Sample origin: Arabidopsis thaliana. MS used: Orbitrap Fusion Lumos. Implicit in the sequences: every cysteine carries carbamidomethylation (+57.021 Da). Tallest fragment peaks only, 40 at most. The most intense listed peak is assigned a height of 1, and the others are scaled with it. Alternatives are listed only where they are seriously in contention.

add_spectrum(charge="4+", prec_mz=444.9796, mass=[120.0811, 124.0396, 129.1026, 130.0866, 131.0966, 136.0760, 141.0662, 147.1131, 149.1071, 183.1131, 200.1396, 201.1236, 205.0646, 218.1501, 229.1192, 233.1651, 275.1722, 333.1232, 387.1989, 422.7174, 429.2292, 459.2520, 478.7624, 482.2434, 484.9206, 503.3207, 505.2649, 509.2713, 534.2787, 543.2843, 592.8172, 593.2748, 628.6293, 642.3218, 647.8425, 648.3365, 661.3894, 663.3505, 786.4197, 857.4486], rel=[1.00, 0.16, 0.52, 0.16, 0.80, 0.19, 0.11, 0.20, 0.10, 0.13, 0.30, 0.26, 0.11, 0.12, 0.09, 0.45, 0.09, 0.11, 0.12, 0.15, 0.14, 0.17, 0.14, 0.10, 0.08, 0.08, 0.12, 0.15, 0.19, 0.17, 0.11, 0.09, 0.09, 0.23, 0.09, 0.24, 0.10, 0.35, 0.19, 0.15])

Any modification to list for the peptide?
Yes, it has oxidation on M4.

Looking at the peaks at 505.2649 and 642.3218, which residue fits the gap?
The separation is 137.0569, consistent with histidine (H) at residue mass 137.0589.

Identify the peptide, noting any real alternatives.
1. FIGM(+15.99)QVEVSKHTEGAK 0.99

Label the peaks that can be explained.
120.08 [imm(F)], 129.10 [y1-H2O], 130.09 [y1-NH3], 147.11 [y1], 200.14 [y2-H2O], 201.12 [y2-NH3], 205.06 [GM(+15.99) internal], 218.15 [y2], 229.12 [VE internal], 233.17 [a2], 275.17 [y3], 333.12 [GM(+15.99)Q internal], 429.23 [y8²⁺], 478.76 [y9²⁺], 505.26 [y5], 534.28 [y10-H2O²⁺], 543.28 [y10²⁺], 592.82 [y11²⁺], 593.27 [b5], 642.32 [y6], 647.84 [y12-H2O²⁺], 648.34 [y12-NH3²⁺], 857.45 [y8]

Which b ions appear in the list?
b5.

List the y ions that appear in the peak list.
y1, y2, y3, y5, y6, y8, y9, y10 and y11.